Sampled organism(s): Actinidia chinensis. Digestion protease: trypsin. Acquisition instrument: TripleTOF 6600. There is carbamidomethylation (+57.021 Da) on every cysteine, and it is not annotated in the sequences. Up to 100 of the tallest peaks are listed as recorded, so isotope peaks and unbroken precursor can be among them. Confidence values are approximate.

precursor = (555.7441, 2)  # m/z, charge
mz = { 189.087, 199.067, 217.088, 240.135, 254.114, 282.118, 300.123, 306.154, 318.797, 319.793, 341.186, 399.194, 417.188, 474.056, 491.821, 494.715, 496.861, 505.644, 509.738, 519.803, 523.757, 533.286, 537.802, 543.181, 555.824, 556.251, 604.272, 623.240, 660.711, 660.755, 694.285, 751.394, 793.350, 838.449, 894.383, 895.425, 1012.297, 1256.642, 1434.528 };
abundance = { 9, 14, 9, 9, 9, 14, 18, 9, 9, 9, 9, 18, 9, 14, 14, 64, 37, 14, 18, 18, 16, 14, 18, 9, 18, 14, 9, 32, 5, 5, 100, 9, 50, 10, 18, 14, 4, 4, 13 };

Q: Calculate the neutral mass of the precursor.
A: Neutral mass: 1109.474 Da; formula: (m/z − 1.00728) × 2.

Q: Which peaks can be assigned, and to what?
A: 189.087 a2, 199.067 b2-H2O, 300.123 b3-H2O, 306.154 y2, 399.194 b4-H2O, 417.188 b4, 623.240 y5, 694.285 y6, 793.350 y7, 894.383 y8

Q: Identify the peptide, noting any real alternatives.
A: DTTVADDSMR
ID confidence: fairly confident

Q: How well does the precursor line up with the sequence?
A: The error is +7.0 ppm relative to the theoretical m/z of 555.7402.

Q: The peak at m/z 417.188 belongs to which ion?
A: The ion b4 accounts for m/z 417.188: the first 4 residues (DTTV), charge 1+.

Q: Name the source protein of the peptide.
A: Pectate lyase (CEY00_Acc04098, A0A2R6RUI8), residues 290 to 299.